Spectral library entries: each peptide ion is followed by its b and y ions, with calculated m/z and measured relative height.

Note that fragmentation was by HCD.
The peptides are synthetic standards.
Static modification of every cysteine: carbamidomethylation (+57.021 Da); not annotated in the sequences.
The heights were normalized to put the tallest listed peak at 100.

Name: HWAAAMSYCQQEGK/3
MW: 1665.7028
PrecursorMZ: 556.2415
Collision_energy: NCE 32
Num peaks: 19
147.113 39 y1
204.134 26 y2
324.146 37 b2
333.177 16 y3
375.166 12 y6++
378.168 5 b7++
395.183 15 b3
456.698 9 y7++
461.235 27 y4
466.220 32 b4
537.257 100 b5
589.294 24 y5
668.297 38 b6
732.295 18 b12++
749.325 87 y6
755.329 24 b7
912.388 26 y7
918.393 6 b8
999.420 22 y8

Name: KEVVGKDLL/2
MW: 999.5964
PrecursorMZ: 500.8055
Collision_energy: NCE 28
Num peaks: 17
132.102 18 y1
245.186 25 y2
258.145 25 b2
357.213 45 b3
360.213 4 y3
378.716 29 b7++
435.258 92 b8++
456.282 47 b4
488.308 11 y4
513.303 42 b5
545.329 74 y5
641.398 26 b6
644.398 73 y6
743.466 100 y7
756.425 32 b7
869.509 19 b8
872.509 74 y8

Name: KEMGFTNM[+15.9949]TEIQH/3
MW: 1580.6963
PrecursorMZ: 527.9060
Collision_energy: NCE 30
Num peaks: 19
156.077 100 y1
258.145 4 b2
284.135 9 y2
314.158 3 y5++
387.676 7 y6++
389.185 8 b3
397.219 24 y3
404.687 3 b7++
444.698 4 y7++
446.207 9 b4
478.204 13 b8++
495.221 16 y8++
526.262 29 y4
593.275 20 b5
627.310 32 y5
694.323 11 b6
774.345 8 y6
808.366 15 b7
888.388 3 y7

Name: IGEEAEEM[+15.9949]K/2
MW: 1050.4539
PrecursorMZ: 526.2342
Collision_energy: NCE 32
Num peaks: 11
147.113 13 y1
171.113 34 b2
294.148 19 y2
300.155 14 b3
423.191 10 y3
429.198 4 b4
552.233 16 y4
623.271 30 y5
752.313 26 y6
881.356 22 y7
938.377 100 y8

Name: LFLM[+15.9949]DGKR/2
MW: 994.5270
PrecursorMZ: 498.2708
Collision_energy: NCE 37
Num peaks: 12
175.119 48 y1
261.160 73 b2
303.214 3 y2
311.652 18 y5++
360.235 100 y3
368.195 40 y6++
374.244 6 b3
441.729 21 y7++
475.262 55 y4
622.298 73 y5
735.382 77 y6
882.450 21 y7

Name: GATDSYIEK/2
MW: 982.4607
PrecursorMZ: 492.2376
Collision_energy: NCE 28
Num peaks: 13
129.066 42 b2
147.113 35 y1
230.114 17 b3
276.155 45 y2
345.140 5 b4
389.239 24 y3
428.208 42 y7++
552.303 20 y4
595.236 2 b6
639.335 87 y5
708.320 1 b7
754.362 82 y6
855.409 100 y7

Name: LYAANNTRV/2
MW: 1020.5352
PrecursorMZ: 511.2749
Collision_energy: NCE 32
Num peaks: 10
274.187 1 y2
277.155 22 b2
348.192 6 b3
375.235 3 y3
489.278 5 y4
603.321 17 y5
647.315 2 b6
674.358 33 y6
745.395 100 y7
908.458 21 y8